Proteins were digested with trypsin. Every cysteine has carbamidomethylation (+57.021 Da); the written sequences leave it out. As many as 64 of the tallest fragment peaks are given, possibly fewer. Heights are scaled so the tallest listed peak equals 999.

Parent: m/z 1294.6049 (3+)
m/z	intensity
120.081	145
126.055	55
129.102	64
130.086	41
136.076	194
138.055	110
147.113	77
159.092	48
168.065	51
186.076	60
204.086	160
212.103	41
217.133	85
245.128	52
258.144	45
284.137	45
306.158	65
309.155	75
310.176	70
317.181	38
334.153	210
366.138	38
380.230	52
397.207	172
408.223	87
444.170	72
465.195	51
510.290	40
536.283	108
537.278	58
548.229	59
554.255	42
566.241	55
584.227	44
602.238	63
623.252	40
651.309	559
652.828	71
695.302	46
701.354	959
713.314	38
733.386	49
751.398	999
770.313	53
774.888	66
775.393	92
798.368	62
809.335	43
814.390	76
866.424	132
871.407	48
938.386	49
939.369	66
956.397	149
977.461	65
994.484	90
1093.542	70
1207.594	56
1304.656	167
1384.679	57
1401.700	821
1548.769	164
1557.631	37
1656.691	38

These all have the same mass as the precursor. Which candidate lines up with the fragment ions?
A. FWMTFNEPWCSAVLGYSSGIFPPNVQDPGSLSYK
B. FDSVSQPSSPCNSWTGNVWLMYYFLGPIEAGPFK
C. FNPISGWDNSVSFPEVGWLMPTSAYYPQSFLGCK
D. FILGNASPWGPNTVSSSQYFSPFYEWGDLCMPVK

Option A. How many b and y ions does each candidate match? 22 for A, 2 for B, 1 for C and 1 for D.

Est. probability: 99%
Fragment ions: y1+ 147.113, y2+ 310.176, y3+ 397.207, y4+ 510.290, y7+ 751.398, y8+ 866.424, y9+ 994.484, y10+ 1093.542, y11+ 1207.594, y12+ 1304.656, y12++ 652.828, y13+ 1401.700, y13++ 701.354, y14+ 1548.769, y14++ 774.888, b2+ 334.153, b3+ 465.195, b4+ 566.241, b5+ 713.314, b7+ 956.397, b12+ 1557.631, b13+ 1656.691, y1-H2O+ 129.102, y1-NH3+ 130.086, y7-H2O+ 733.386, y9-NH3+ 977.461, y13-NH3+ 1384.679, b4-H2O+ 548.229, b5-H2O+ 695.302, b7-H2O+ 938.386, b7-NH3+ 939.369, a2+ 306.158, internal-PN 212.103, internal-FP-CO 217.133, internal-FP 245.128, internal-SAV 258.144, internal-PW 284.137, internal-PPN 309.155, internal-PPNV 408.223, internal-PWC 444.170, internal-PPNVQ 536.283, internal-PNVQD 554.255, internal-PWCSA 602.238, internal-PPNVQD 651.309, immonium F 120.081, immonium Y 136.076, immonium W 159.092, y14++ isotope 775.393